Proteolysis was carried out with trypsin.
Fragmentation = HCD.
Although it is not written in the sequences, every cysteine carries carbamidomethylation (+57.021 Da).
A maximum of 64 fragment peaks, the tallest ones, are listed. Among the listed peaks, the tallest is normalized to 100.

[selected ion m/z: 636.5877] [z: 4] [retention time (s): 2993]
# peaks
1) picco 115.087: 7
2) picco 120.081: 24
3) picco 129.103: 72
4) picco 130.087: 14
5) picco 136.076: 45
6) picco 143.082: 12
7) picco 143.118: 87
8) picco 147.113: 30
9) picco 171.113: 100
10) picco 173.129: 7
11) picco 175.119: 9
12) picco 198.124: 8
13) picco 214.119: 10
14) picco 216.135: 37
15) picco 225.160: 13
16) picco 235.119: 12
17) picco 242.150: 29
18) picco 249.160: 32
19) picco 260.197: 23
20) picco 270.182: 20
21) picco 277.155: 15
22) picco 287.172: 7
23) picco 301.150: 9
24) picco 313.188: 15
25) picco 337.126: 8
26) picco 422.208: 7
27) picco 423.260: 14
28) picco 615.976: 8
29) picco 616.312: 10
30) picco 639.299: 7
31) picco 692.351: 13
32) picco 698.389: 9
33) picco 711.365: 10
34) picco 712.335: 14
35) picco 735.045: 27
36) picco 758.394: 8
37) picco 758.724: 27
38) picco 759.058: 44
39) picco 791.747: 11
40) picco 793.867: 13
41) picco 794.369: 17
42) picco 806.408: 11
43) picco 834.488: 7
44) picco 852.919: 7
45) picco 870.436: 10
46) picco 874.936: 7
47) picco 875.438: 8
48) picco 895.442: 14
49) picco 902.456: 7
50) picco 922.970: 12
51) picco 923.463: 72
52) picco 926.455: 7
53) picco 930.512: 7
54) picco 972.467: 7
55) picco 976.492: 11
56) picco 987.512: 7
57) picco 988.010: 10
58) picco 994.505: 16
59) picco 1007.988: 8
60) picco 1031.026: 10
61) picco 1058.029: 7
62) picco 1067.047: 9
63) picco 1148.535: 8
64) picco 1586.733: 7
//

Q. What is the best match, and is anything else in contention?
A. VAVAAASKPHVEIRQ[Deamidated]DGDQFYIK - 99%

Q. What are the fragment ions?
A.
ion	m/z
int AA-CO	115.087
immonium F	120.081
y1-H2O	129.103
y1-NH3	130.087
immonium Y	136.076
int AA	143.082
a2	143.118
y1	147.113
b2	171.113
int SK-H2O	198.124
int AAA	214.119
int SK	216.135
int PH	235.119
int AVA	242.150
y2	260.197
b3	270.182
y4-NH3++	277.155
int ASK	287.172
int AAAS	301.150
int SKP	313.188
y3	423.260
y11++	692.351
y5	698.389
y18+++	711.365
y19+++	735.045
y20+++	758.724
y20+++ M+1	759.058
y21+++	791.747
y13++	806.408
y7	870.436
y14++	874.936
y14++ M+1	875.438
b19++	987.512
b19++ M+1	988.010
y17++	1031.026
y18-NH3++	1058.029

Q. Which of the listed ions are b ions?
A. b2, b3 and b19.

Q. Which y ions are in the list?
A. y1, y2, y3, y5, y7, y11, y13, y14, y17, y18, y19, y20 and y21.

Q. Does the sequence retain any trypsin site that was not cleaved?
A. 1 found, after R14.